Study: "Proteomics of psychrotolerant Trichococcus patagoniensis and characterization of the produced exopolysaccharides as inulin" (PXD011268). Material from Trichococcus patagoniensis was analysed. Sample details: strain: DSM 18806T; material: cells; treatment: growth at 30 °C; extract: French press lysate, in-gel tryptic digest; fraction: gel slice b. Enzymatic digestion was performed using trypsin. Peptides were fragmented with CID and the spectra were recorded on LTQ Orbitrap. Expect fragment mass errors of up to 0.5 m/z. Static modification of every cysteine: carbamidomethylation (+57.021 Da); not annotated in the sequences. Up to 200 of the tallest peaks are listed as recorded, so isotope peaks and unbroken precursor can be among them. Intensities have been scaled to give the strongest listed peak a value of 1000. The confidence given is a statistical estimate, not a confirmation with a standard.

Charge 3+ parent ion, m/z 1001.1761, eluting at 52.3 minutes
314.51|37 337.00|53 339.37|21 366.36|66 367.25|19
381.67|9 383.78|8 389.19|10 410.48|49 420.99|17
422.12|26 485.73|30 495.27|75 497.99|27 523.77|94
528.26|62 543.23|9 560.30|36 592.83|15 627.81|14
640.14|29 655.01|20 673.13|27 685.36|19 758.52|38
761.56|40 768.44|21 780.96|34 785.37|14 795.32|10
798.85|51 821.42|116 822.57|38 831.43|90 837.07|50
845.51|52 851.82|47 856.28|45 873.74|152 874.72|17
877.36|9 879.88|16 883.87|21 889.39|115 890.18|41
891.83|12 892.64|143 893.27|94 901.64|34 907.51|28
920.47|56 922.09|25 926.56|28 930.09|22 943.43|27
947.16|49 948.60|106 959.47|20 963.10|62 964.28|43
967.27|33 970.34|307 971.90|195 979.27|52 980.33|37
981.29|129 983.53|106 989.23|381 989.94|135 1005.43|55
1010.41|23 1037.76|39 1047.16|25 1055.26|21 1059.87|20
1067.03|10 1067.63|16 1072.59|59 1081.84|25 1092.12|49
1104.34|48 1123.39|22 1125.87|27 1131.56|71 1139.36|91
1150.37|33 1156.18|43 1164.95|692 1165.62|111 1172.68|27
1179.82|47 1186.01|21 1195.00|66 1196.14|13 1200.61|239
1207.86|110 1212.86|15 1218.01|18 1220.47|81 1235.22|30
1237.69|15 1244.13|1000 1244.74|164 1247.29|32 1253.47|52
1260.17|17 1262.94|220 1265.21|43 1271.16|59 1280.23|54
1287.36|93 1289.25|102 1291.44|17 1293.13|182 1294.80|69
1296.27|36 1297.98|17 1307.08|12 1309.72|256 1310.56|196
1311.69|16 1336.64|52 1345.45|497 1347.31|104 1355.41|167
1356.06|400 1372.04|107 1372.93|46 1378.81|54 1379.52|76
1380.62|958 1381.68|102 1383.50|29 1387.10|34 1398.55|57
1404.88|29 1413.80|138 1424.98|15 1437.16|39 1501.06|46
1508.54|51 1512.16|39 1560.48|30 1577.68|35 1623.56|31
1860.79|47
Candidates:
1. QIAAMSAPVISSVGHETDTTLADFVADVR 99%
PTMs: none
Theoretical neutral mass: 3000.4863 Da
Error: +6.7 ppm
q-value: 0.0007
From protein: Exodeoxyribonuclease 7 large subunit (xseA, A0A2T5IKH0)
Position in protein: 220-248
Protein's organism: Trichococcus patagoniensis
Observed mass: 3000.506 Da
Annotation:
m/z 821.42: y7
m/z 892.64: y8
m/z 1207.86: y11
m/z 845.51: y15++
m/z 967.27: y18++
m/z 1164.95: y22++
m/z 1200.61: y23++
m/z 1244.13: y24++
m/z 1309.72: y25++
m/z 1345.45: y26++
m/z 1380.62: y27++
m/z 948.60: b19++
m/z 1372.04: y27-H2O++
m/z 366.36: b4-H2O
m/z 831.43: b17-H2O++
m/z 1262.94: b25-H2O++
m/z 1356.06: b27-H2O++
m/z 367.25: b4-H2O M+1
m/z 822.57: y7 M+1